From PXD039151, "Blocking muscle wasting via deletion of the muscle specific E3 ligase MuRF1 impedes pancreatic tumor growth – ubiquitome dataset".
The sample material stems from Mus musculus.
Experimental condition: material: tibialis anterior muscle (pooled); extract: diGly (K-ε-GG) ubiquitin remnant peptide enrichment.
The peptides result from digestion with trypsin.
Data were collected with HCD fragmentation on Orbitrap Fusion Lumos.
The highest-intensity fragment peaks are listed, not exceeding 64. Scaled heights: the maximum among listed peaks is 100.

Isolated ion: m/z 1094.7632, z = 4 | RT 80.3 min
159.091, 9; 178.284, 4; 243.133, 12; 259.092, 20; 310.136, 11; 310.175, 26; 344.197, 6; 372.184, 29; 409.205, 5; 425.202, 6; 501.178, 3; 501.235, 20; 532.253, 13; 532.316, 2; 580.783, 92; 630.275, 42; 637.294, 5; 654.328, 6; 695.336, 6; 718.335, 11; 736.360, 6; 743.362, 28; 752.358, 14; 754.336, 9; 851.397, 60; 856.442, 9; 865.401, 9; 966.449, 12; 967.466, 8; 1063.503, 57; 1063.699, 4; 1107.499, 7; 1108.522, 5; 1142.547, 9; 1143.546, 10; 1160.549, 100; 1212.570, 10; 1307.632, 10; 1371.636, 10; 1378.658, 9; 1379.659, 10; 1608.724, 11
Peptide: QFLEELLTTQC[Carbamidomethyl]DRFSQEEIKNMWAAFPPDVGGNVDYK, probability 90%
Modified residues: carbamidomethylation on C11
Elemental formula: C195H291N49O62S2
Calculated mass: 4375.0566 Da
Error: -7.5 ppm
Matched intensity: 74%
Residues whose order the peaks leave open: Q1-R13, F14-A24, D29-V30, G32-V34, Y36-K37
Peak assignments: y2 +YK at 310.175, y3 +D at 425.202, y6 +GNV at 695.336, y7 +G at 752.358, y9 +DV at 966.449, y10 +P at 1063.503, y10++ at 532.253, y11 +P at 1160.549, y11++ at 580.783, y12 +F at 1307.632, y12++ at 654.328, y13 +A at 1378.658, y24++ at 1371.636, y11-H2O at 1142.547, y11-NH3 at 1143.546, b4-NH3 at 501.235, b5-NH3 at 630.275, b6-NH3 at 743.362, b7-NH3 at 856.442, internal LE at 243.133, internal EE at 259.092, internal PPD at 310.136, internal PPDV at 409.205, immonium W at 159.091, y13 13C at 1379.659